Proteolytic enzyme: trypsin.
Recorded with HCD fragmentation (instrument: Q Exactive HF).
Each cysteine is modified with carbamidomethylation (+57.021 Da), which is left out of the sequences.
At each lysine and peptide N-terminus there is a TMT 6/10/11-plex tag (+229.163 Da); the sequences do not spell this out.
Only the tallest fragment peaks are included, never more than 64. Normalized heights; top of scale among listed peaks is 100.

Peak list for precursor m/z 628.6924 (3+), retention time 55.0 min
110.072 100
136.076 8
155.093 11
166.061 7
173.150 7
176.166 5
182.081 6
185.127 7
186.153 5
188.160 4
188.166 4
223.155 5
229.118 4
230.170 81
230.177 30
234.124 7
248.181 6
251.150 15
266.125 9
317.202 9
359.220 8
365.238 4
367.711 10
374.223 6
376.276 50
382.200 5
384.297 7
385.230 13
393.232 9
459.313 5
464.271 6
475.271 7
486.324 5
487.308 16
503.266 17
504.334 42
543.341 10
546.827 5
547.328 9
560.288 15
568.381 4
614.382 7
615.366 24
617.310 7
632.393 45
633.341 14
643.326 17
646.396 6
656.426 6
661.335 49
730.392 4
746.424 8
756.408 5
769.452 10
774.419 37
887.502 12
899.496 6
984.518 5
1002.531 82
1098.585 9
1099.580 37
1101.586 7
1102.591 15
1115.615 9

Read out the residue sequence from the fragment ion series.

The precursor has m/z 628.6924 and charge 3+, which gives a neutral mass of 1883.055 Da.

y ladder, starting at 19.018 for water plus a proton, read from the C-terminus:
y1 376.276: +357.258 = K(+229.16)
y2 504.334: +128.058 = Q
y3 632.393: +128.059 = Q
y4 769.452: +137.059 = H
Final y -> MH+: 1114.61 = an open gap

b ions read from the N-terminal end; the starting point is a proton (1.007):
b1 317.202: +316.195 = S with the terminal +229.16
b2 374.223: +57.021 = G
b3 503.266: +129.043 = E
b4 560.288: +57.022 = G
b5 661.335: +101.047 = T
b6 774.419: +113.084 = L/I
b7 887.502: +113.083 = L/I
b8 1002.531: +115.029 = D
b9 1115.615: +113.084 = L/I

The peptide comes out as SGEGTLLDLHQQK, calculated mass 1883.052 Da. Telling L from I takes more than these masses.

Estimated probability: 0.99
Interpreted peaks:
m/z 110.072: immonium H
m/z 223.155: internal-LH-CO
m/z 229.118: internal-LD
m/z 230.170: cleaved tag
m/z 251.150: internal-LH
m/z 266.125: internal-HQ
m/z 317.202: b1
m/z 374.223: b2
m/z 376.276: y1
m/z 385.230: y4++
m/z 475.271: a3
m/z 486.324: y2-H2O
m/z 487.308: y2-NH3
m/z 503.266: b3
m/z 504.334: y2
m/z 546.827: y7-H2O++
m/z 560.288: b4
m/z 614.382: y3-H2O
m/z 615.366: y3-NH3
m/z 632.393: y3
m/z 633.341: a5
m/z 643.326: b5-H2O
m/z 661.335: b5
m/z 746.424: a6
m/z 756.408: b6-H2O
m/z 769.452: y4
m/z 774.419: b6
m/z 887.502: b7
m/z 984.518: b8-H2O
m/z 1002.531: b8
m/z 1115.615: b9